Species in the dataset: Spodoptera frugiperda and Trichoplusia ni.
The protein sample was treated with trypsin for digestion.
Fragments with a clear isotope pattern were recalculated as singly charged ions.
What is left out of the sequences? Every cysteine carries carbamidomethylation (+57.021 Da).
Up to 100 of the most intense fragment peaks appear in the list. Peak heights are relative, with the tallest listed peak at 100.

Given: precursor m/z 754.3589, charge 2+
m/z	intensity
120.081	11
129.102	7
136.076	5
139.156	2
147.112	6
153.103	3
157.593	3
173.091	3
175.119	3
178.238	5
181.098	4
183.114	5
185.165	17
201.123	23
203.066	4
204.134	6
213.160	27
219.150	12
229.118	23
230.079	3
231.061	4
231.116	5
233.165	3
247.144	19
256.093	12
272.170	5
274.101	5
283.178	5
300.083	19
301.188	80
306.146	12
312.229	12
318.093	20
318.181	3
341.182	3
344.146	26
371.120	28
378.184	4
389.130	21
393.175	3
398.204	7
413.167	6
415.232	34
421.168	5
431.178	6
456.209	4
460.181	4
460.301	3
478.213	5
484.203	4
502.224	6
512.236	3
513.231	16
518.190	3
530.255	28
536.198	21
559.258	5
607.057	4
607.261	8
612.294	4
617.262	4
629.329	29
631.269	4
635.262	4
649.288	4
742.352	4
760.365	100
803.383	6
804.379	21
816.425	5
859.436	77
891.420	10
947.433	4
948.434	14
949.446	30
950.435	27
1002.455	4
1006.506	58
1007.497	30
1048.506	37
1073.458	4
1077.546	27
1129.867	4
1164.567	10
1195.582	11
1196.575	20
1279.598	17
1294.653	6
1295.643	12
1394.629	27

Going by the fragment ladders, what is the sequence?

Precursor (2+) at m/z 754.3589: neutral mass 1506.703 Da.

y series (read from the C-terminus; start 19.018, water plus a proton):
y1 147.112: +128.094 = K
y2 204.134: +57.022 = G
y3 301.188: +97.054 = P
y4 415.232: +114.044 = N
y5 530.255: +115.023 = D
y6 629.329: +99.074 = V
y7 760.365: +131.036 = M
y8 859.436: +99.071 = V
y9 1006.506: +147.070 = F
y10 1077.546: +71.040 = A
y11 1164.567: +87.021 = S
y12 1279.598: +115.031 = D
y13 1394.629: +115.031 = D
Last y -> MH+ (whole peptide): 113.08 = L/I

Series: b; read from: N-terminus; start: a proton (1.007):
b2 229.118: +228.111 = a gap (could be D + L/I, or E + V, or M + P, in either order)
b3 344.146: +115.028 = D
b4 431.178: +87.032 = S
b5 502.224: +71.046 = A
b6 649.288: +147.064 = F

Match = IDDSAFVMVDNPGK, mass (calc.) = 1506.702 Da. These steps cannot tell L from I.

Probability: 99%
Annotation:
| m/z | ion |
|---|---|
| 120.081 | F immonium |
| 129.102 | y1-H2O |
| 147.112 | y1 |
| 201.123 | a2 |
| 203.066 | internal DS |
| 204.134 | y2 |
| 219.150 | internal FV-CO |
| 229.118 | b2 |
| 230.079 | internal DN |
| 231.061 | internal DD |
| 231.116 | internal VM |
| 247.144 | internal FV |
| 283.178 | y3-H2O |
| 300.083 | internal DDS-H2O |
| 301.188 | y3 |
| 306.146 | internal SAF |
| 318.093 | internal DDS |
| 318.181 | internal AFV |
| 344.146 | b3 |
| 378.184 | internal FVM |
| 389.130 | internal DDSA |
| 398.204 | y4-NH3 |
| 413.167 | b4-H2O |
| 415.232 | y4 |
| 431.178 | b4 |
| 484.203 | b5-H2O |
| 502.224 | b5 |
| 513.231 | y5-NH3 |
| 530.255 | y5 |
| 612.294 | y6-NH3 |
| 629.329 | y6 |
| 631.269 | b6-H2O |
| 649.288 | b6 |
| 742.352 | y7-H2O |
| 760.365 | y7 |
| 859.436 | y8 |
| 1006.506 | y9 |
| 1077.546 | y10 |
| 1164.567 | y11 |
| 1279.598 | y12 |
| 1394.629 | y13 |